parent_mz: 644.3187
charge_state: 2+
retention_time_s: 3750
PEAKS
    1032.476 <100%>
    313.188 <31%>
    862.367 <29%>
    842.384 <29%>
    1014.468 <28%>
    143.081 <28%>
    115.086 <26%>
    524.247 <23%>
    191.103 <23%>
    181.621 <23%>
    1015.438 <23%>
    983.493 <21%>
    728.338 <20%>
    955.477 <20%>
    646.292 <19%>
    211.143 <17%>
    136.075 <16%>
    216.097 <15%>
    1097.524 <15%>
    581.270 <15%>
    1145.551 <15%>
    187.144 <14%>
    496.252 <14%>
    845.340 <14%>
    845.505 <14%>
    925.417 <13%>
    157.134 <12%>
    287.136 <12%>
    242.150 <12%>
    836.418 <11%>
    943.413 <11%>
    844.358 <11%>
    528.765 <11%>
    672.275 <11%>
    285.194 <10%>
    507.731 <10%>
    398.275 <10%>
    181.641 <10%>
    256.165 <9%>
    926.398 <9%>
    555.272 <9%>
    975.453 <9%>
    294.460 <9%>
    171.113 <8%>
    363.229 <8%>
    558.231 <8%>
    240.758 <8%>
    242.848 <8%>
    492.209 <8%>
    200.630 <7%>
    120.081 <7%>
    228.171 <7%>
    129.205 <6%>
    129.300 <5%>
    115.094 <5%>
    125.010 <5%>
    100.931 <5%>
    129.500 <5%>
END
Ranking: {"AAIGLSEHGFNTA": "99%"}
Calculated monoisotopic mass: 1286.6255 Da; Matched intensity: 57%; Backbone bonds with an ion: 8 of 12; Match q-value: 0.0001; Measured neutral mass: 1286.623 Da; Specificity: one end was not made by the enzyme; Order not shown by the fragments: S6-E7, H8-G9, T12-A13
Fragment matches:
  191.10 y(2) +TA
  646.29 y(6)
  862.37 y(8) +SE
  975.45 y(9) +L
  1032.48 y(10) +G
  1145.55 y(11) +I
  143.08 b(2) +AA
  256.17 b(3) +I
  313.19 b(4) +G
  836.42 b(9)
  983.49 b(10) +F
  1097.52 b(11) +N
  287.14 y(3)-H2O
  492.21 y(5)-NH3
  844.36 y(8)-H2O
  845.34 y(8)-NH3
  1014.47 y(10)-H2O
  1015.44 y(10)-NH3
  507.73 y(10)-H2O^2+
  115.09 a(2)
  228.17 a(3)
  285.19 a(4)
  171.11 int IG
  216.10 int NT
  242.15 int AIG
  120.08 immonium F

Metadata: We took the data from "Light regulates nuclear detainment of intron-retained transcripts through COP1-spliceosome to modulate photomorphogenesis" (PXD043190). organism=Arabidopsis thaliana. Digestion: trypsin. Instrument: Orbitrap Fusion (fragmentation by HCD).